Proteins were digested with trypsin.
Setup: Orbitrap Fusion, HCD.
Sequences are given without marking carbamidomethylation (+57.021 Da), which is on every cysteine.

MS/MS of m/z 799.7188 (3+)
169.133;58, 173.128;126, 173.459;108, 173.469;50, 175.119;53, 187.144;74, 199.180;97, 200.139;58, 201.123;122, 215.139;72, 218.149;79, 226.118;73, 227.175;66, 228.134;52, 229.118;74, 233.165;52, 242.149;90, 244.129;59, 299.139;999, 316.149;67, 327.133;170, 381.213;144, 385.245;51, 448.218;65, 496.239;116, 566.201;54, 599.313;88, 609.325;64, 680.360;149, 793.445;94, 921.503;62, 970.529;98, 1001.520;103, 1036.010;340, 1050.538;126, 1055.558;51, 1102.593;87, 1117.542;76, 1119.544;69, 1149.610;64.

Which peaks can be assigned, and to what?
218.149  y2
381.213  y3
496.239  y4
609.325  y5
680.360  y6
793.445  y7
921.503  y8
1050.538  y9
1149.610  y10
1036.010  y18++
1117.542  y19++
327.133  b2
200.139  y2-H2O
201.123  y2-NH3
299.139  a2
229.118  ID internal
242.149  QL internal
244.129  DK internal

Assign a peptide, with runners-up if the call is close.
YYGGCQYIDKVEQLAIDYAK (prob. 0.99)

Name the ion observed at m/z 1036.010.
The ion observed at m/z 1036.010 is y18++. It represents the last 18 residues (GGCQYIDKVEQLAIDYAK), charge 2+.

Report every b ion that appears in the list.
b2.

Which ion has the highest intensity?
m/z 299.139 is assigned as a2, that is, the first 2 residues (YY), charge 1+, minus CO.